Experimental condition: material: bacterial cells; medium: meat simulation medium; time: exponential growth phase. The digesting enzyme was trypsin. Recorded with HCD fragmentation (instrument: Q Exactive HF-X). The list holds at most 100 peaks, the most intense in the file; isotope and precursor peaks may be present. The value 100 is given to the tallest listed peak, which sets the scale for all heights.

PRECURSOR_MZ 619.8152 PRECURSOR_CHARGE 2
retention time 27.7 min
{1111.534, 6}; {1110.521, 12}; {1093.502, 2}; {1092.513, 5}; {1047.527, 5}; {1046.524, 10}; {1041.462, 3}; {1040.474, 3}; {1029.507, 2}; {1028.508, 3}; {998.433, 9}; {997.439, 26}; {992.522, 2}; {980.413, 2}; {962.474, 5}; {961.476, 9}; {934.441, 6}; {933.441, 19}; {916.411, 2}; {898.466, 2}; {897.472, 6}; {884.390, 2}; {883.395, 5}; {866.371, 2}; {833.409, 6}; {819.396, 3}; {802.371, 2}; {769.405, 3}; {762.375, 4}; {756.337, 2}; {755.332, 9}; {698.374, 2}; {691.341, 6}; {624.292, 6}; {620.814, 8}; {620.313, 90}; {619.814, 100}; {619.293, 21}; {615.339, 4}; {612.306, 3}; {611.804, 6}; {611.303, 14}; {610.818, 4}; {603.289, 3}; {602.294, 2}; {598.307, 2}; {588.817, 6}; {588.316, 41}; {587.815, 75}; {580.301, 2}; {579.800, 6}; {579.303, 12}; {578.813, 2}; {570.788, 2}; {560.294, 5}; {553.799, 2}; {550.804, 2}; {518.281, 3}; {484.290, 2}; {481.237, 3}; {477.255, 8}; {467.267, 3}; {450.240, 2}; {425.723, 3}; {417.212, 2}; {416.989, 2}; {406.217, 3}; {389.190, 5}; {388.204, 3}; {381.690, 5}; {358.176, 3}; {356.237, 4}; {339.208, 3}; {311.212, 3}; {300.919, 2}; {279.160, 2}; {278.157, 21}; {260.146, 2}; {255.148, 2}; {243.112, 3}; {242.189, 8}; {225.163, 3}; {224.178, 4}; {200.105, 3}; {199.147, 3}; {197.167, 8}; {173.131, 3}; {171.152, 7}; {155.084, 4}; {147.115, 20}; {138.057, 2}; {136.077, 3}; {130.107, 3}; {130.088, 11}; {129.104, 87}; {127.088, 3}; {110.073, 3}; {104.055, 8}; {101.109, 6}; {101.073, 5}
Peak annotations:
147.12 y(1)+
278.16 y(2)+
406.22 y(3)+
477.26 y(4)+
624.29 y(5)+
755.33 y(6)+
883.40 y(7)+
997.44 y(8)+
1110.52 y(9)+
242.19 b(2)+
356.24 b(3)+
484.29 b(4)+
615.34 b(5)+
762.38 b(6)+
381.69 b(6)++
833.41 b(7)+
417.21 b(7)++
961.48 b(8)+
481.24 b(8)++
1092.51 b(9)+
129.10 y(1)-H2O+
130.09 y(1)-NH3+
260.15 y(2)-H2O+
388.20 y(3)-H2O+
389.19 y(3)-NH3+
560.29 y(5)-CH4SO+
819.40 y(7)-CH4SO+
866.37 y(7)-NH3+
933.44 y(8)-CH4SO+
980.41 y(8)-NH3+
1046.52 y(9)-CH4SO+
1093.50 y(9)-NH3+
224.18 b(2)-H2O+
225.16 b(2)-NH3+
339.21 b(3)-NH3+
467.27 b(4)-NH3+
598.31 b(5)-NH3+
698.37 b(6)-CH4SO+
897.47 b(8)-CH4SO+
1028.51 b(9)-CH4SO+
101.11 a(1)+
587.82 parent-CH4SO++
611.30 parent-NH3++
619.81 parent++
101.07 imm. Q
104.06 imm. M
130.11 y(1)-H2O+ 13C
279.16 y(2)+ 13C
588.32 parent-CH4SO++ 13C
588.82 parent-CH4SO++ 13C2
611.80 parent-NH3++ 13C
612.31 parent-NH3++ 13C2
620.31 parent++ 13C
620.81 parent++ 13C2
756.34 y(6)+ 13C
884.39 y(7)+ 13C
934.44 y(8)-CH4SO+ 13C
962.47 b(8)+ 13C
1029.51 b(9)-CH4SO+ 13C
1047.53 y(9)-CH4SO+ 13C
1111.53 y(9)+ 13C
Rank 1: KLNQMM[Oxidation]AQMK
Est. probability: 0.99
Calculated monoisotopic mass: 1237.5981 Da; Intensity explained: 83%; Observed mass: 1237.616 Da